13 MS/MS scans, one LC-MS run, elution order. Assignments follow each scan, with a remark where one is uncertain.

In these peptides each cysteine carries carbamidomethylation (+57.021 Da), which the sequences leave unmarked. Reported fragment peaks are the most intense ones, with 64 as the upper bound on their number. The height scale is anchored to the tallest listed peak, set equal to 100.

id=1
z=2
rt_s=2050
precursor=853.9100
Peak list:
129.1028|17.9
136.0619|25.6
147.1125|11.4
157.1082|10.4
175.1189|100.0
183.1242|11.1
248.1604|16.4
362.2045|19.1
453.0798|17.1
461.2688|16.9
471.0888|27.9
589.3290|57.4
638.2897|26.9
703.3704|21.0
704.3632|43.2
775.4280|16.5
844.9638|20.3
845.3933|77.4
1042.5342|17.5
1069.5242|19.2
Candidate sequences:
1. RAVEELQNEYGQDR 0.60
Measured neutral mass: 1705.805 Da
Peak identities: y1 (175.1189) | y5 (638.2897) | b9 (1069.5242) | y1-H2O (157.1082) | parent-NH3^2 (845.3933)

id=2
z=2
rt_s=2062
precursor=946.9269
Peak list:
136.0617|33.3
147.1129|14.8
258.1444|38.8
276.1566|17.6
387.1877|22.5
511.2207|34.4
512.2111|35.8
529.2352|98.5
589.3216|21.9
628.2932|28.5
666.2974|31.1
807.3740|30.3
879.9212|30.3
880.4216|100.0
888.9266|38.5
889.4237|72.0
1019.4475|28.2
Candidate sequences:
1. QREDHIAGEITS[+79.9663]AEEK 0.55
2. QREDHIAGEIT[+79.9663]SAEEK 0.35
Localization is not certain.
Measured neutral mass: 1891.839 Da
Peak identities (first sequence): y1 (147.1129) | y2 (276.1566) | b4 (529.2352) | b5 (666.2974) | y2-H2O (258.1444) | y3-H2O (387.1877) | b4-H2O (511.2207) | b4-NH3 (512.2111) | b8-H2O (889.4237) | b9-NH3 (1019.4475)

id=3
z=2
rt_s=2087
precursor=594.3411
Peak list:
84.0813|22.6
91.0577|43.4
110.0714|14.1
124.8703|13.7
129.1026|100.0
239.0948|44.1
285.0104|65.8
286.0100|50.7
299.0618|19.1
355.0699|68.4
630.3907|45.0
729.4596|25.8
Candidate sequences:
1. DSGAKVLLTQR 0.60
Measured neutral mass: 1186.668 Da
Peak identities: y5 (630.3907) | y6 (729.4596) | immonium K-NH3 (84.0813)

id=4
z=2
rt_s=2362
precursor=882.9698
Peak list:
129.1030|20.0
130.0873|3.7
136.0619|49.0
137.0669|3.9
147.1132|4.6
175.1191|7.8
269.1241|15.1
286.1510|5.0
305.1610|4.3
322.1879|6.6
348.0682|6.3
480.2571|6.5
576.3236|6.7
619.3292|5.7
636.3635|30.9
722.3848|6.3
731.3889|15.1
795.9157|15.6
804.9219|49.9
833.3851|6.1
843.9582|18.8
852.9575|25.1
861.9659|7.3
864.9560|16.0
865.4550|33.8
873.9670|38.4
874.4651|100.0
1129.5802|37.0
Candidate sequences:
1. ERVIGSGTTLDSARFR 0.80
Measured neutral mass: 1763.925 Da
Peak identities: y1 (175.1191) | y2 (322.1879) | y5 (636.3635) | b2 (286.1510) | b11 (1129.5802) | b14^2 (722.3848) | b15^2 (795.9157) | y2-NH3 (305.1610) | y5-NH3 (619.3292) | y14-H2O^2 (731.3889) | b2-NH3 (269.1241) | parent-H2O^2 (873.9670) | parent-NH3^2 (874.4651)

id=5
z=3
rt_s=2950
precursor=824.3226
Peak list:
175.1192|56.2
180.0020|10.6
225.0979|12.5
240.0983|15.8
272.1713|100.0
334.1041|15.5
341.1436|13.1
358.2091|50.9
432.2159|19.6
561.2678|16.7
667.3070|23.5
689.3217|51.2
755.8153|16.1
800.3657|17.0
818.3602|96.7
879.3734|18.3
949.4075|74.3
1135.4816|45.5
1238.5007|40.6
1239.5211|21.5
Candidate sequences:
1. IGETHEGAS[+79.9663]QMDWMEQEQER 0.85
Precursor mass error: -4.3 ppm
Measured neutral mass: 2469.946 Da
Peak identities: y1 (175.1192) | y3 (432.2159) | y4 (561.2678) | y5 (689.3217) | y6 (818.3602) | y7 (949.4075) | y8 (1135.4816) | b6 (667.3070) | y6-H2O (800.3657) | b12-H3PO4 (1238.5007)

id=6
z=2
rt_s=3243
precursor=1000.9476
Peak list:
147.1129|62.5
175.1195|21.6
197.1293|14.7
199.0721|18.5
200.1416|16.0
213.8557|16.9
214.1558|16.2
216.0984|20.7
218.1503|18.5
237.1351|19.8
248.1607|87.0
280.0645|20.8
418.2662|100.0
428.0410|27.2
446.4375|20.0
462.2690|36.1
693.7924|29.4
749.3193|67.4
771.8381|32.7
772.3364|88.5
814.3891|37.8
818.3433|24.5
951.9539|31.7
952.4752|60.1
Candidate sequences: no reliable match
Measured neutral mass: 1999.881 Da

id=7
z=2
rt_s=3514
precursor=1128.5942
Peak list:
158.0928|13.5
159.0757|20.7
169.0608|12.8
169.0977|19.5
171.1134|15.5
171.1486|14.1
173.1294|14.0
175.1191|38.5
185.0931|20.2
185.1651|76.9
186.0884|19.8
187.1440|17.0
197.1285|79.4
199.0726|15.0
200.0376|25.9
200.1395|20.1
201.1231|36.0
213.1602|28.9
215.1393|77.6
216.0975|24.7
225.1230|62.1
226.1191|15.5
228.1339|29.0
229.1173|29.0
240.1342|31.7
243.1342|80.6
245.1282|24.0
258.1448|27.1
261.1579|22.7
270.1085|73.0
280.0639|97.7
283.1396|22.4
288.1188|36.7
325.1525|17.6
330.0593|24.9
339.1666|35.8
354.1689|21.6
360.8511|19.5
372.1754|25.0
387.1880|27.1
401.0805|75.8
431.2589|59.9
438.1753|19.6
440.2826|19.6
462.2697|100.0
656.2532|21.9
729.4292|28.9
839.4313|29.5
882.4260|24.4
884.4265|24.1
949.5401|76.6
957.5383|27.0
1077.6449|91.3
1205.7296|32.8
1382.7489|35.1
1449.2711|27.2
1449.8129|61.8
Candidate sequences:
1. ELEITNSSPTNIEVNALGINK 0.90
Precursor mass error: +4.1 ppm
Measured neutral mass: 2255.174 Da
Peak identities: y2 (261.1579) | y4 (431.2589) | y7 (729.4292) | y9 (957.5383) | y13 (1382.7489) | b2 (243.1342) | b3 (372.1754) | b2-H2O (225.1230) | b3-H2O (354.1689) | a2 (215.1393)

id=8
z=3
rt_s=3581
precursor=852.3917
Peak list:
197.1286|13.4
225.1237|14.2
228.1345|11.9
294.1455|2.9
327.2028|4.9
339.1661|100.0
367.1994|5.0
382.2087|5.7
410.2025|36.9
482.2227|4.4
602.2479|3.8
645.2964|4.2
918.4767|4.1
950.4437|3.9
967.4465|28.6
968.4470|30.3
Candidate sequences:
1. [-17.0265]-QLNAYGGIVVTAS[+79.9663]HNPPEYNGYK 0.30
2. [-17.0265]-QLNAYGGIVVT[+79.9663]ASHNPPEYNGYK 0.15
3. [-17.0265]-QLNAY[+79.9663]GGIVVTASHNPPEYNGYK 0.10
Localization is not certain.
Measured neutral mass: 2554.153 Da
Peak identities (first sequence): y3 (367.1994) | y8 (967.4465) | b2 (225.1237) | b3 (339.1661) | b4 (410.2025) | a2 (197.1286) | a4 (382.2087) | int LN (228.1345) | int GGIV (327.2028) | y8+i (968.4470)

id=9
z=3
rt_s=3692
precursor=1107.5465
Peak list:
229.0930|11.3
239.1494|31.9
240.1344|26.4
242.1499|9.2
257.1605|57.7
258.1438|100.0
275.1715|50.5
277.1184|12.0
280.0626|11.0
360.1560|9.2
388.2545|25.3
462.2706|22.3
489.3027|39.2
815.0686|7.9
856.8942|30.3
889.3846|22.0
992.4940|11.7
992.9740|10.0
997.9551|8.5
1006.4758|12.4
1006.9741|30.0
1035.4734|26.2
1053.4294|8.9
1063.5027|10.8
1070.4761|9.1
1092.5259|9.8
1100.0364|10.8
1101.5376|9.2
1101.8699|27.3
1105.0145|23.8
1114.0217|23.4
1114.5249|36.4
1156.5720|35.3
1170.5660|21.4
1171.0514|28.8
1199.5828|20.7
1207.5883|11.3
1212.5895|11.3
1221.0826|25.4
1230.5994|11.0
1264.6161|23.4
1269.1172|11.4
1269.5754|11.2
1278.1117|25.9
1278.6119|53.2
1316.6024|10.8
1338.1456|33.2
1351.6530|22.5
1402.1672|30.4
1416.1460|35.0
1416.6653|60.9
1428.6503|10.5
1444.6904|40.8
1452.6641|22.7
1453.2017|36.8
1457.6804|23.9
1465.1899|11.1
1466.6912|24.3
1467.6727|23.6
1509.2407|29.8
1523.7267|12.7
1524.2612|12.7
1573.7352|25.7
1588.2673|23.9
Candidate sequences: none found
Measured neutral mass: 3319.618 Da

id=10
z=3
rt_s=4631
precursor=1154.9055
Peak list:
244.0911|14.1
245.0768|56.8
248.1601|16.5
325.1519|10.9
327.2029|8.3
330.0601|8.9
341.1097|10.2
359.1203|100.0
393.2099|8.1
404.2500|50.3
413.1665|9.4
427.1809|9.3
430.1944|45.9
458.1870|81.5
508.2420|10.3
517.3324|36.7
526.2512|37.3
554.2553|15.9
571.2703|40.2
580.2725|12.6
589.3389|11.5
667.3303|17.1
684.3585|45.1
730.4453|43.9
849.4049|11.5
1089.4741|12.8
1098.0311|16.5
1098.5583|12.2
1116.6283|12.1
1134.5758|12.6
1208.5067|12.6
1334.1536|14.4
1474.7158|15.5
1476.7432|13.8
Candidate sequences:
1. DENVLLIGEDVAGGAAVDHLQDDEAWGGVLGVTK 0.90
Precursor mass error: -0.1 ppm
Measured neutral mass: 3461.695 Da
Peak identities: y2 (248.1601) | y4 (404.2500) | y5 (517.3324) | y8 (730.4453) | y14 (1474.7158) | y22^2 (1098.0311) | b2 (245.0768) | b3 (359.1203) | b4 (458.1870) | b5 (571.2703) | b6 (684.3585) | b3-H2O (341.1097) | b6-NH3 (667.3303) | a4 (430.1944) | int EN (244.0911) | int NVL (327.2029)

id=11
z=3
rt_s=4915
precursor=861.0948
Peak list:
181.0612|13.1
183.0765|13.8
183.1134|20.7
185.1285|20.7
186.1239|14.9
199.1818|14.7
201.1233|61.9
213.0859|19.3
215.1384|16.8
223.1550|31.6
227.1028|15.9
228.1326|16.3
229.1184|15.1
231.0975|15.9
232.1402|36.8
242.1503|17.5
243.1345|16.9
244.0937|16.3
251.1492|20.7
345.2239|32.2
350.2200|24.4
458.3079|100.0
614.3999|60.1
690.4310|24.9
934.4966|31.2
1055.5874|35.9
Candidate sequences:
1. HIVLNLEDLSFM[+15.9949]DSS[+79.9663]GLGVILGR 0.45
2. HIVLNLEDLSFM[+15.9949]DS[+79.9663]SGLGVILGR 0.45
Localization is not certain.
Measured neutral mass: 2580.263 Da
Peak identities (first sequence): y2 (232.1402) | y3 (345.2239) | y4 (458.3079) | y6 (614.3999) | b2 (251.1492) | b3 (350.2200) | b6 (690.4310) | b8 (934.4966) | y11-H3PO4 (1055.5874) | a2 (223.1550) | int LS-H2O (183.1134) | int LS (201.1233) | int LE-CO (215.1384) | int LN (228.1326) | int DL (229.1184) | int LE (243.1345)

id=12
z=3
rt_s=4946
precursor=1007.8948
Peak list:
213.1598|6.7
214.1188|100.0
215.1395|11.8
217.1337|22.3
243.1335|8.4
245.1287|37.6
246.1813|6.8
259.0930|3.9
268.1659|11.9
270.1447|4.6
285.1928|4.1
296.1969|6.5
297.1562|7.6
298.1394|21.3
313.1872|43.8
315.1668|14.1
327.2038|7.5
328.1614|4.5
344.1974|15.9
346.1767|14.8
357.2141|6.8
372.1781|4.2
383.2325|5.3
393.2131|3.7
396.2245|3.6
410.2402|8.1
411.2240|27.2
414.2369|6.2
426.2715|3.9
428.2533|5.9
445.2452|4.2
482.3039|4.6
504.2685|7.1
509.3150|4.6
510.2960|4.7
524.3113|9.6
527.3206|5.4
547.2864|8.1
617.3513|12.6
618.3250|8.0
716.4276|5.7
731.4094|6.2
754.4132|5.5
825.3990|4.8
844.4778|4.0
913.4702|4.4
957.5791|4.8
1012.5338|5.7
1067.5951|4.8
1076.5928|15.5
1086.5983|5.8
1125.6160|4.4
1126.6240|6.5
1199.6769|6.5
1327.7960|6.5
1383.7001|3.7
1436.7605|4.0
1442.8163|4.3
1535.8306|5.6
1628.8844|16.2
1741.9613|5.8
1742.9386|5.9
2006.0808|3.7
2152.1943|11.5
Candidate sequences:
1. VNVLTPFVPAELIGEDKIEQLVLEEVK 0.98
Precursor mass error: -2.0 ppm
Measured neutral mass: 3020.663 Da
Peak identities: y2 (246.1813) | y4 (504.2685) | y5 (617.3513) | y6 (716.4276) | y9 (1086.5983) | y10 (1199.6769) | y11 (1327.7960) | y12 (1442.8163) | y14 (1628.8844) | y15 (1741.9613) | y19 (2152.1943) | y19^2 (1076.5928) | b2 (214.1188) | b3 (313.1872) | b4 (426.2715) | b5 (527.3206) | y3-H2O (357.2141) | y19-H2O^2 (1067.5951) | b5-H2O (509.3150) | b5-NH3 (510.2960) | b7-NH3 (754.4132) | a3 (285.1928) | int VL (213.1598) | int LT (215.1395) | int PF-CO (217.1337) | int EL (243.1335) | int PF (245.1287) | int EE (259.0930) | int VPA (268.1659) | int PAE (298.1394) | int NVL (327.2038) | int PFV (344.1974) | int TPF (346.1767) | int LEE (372.1781) | int PAEL (411.2240) | int NVLT (428.2533) | int TPFV (445.2452) | int PAELI (524.3113)

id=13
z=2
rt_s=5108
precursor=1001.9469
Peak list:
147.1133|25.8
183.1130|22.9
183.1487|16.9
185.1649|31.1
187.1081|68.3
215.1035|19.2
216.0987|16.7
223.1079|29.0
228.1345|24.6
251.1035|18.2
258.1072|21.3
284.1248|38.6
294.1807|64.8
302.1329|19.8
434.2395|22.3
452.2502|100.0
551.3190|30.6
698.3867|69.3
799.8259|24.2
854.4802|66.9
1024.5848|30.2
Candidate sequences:
1. DVSYMDS[+79.9663]TGLGVFVGTFK 0.65
2. DVSYMDST[+79.9663]GLGVFVGTFK 0.20
3. DVSY[+79.9663]MDSTGLGVFVGTFK 0.05
Localization is not certain.
Measured neutral mass: 2001.879 Da
Peak identities (first sequence): y1 (147.1133) | y2 (294.1807) | y4 (452.2502) | y5 (551.3190) | y6 (698.3867) | y8 (854.4802) | y10 (1024.5848) | b2 (215.1035) | b3 (302.1329) | y4-H2O (434.2395) | b3-H2O (284.1248) | a2 (187.1081) | int SY-CO (223.1079) | int GLG (228.1345) | int SY (251.1035)

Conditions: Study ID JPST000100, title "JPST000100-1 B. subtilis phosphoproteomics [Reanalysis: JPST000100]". In terms of species, the sample is from Bacillus subtilis. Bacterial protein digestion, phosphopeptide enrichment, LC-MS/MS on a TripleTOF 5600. Sample conditions: extract: phosphopeptide enrichment. The peptides result from digestion with trypsin. Instrument | TripleTOF 5600.